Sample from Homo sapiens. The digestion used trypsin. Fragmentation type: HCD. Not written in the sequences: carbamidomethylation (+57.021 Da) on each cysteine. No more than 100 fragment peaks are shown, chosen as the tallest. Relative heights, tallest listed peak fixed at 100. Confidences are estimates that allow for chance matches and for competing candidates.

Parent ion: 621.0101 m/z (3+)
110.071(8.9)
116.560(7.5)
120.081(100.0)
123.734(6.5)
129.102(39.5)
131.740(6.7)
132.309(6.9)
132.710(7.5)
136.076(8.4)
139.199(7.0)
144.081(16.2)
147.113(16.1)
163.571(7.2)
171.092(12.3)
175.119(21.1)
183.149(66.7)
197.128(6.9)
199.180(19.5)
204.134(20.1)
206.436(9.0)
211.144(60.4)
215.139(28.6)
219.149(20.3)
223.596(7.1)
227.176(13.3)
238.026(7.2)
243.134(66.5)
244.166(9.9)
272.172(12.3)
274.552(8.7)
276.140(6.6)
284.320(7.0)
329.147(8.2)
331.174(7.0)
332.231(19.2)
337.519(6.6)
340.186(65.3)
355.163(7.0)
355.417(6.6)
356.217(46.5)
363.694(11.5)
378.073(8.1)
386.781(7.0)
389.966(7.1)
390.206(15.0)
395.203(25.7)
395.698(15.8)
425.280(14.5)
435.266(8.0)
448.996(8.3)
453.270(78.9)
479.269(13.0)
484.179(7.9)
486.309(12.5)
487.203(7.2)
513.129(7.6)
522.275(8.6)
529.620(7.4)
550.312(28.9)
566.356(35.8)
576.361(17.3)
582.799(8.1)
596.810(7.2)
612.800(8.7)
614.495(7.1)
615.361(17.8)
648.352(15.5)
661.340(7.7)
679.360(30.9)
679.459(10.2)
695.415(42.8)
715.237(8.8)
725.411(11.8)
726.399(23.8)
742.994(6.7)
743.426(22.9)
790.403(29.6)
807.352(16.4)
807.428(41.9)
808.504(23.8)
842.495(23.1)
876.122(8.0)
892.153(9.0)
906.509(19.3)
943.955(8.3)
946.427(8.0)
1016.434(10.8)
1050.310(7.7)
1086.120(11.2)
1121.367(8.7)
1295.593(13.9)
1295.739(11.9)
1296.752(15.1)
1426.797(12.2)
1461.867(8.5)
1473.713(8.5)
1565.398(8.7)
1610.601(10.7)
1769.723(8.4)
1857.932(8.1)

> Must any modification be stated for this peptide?
Yes. Modification list: oxidation on M13.

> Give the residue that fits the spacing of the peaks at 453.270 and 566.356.
The gap equals 113.086 and corresponds to leucine or isoleucine (L/I), which has a residue mass of 113.084.

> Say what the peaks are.
120.081 [immonium F], 129.102 [y1-H2O], 147.113 [y1], 183.149 [a2], 204.134 [y2], 211.144 [b2], 329.147 [QEA internal], 331.174 [y6-H2O++], 332.231 [y3], 340.186 [PLE internal], 356.217 [LEI internal], 390.206 [LEF internal], 395.203 [y7-H2O++], 395.698 [y7-NH3++], 425.280 [a4], 435.266 [b4-H2O], 453.270 [b4], 479.269 [y4], 550.312 [y5], 566.356 [b5], 582.799 [y10-H2O++], 661.340 [y6-H2O]

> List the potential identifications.
LPLEILEFVQEAM[Oxidation]KGK (near certain)

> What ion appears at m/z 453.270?
The peak at m/z 453.270 is assigned to b4, which represents the first 4 residues (LPLE), charge 1+.

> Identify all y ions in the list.
y1, y2, y3, y4 and y5.

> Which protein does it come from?
1-phosphatidylinositol 4,5-bisphosphate phosphodiesterase beta-1 (PLCB1, Q9NQ66), residues 1157 to 1172.

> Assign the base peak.
m/z 120.081 is due to immonium F, that is, the immonium ion of phenylalanine.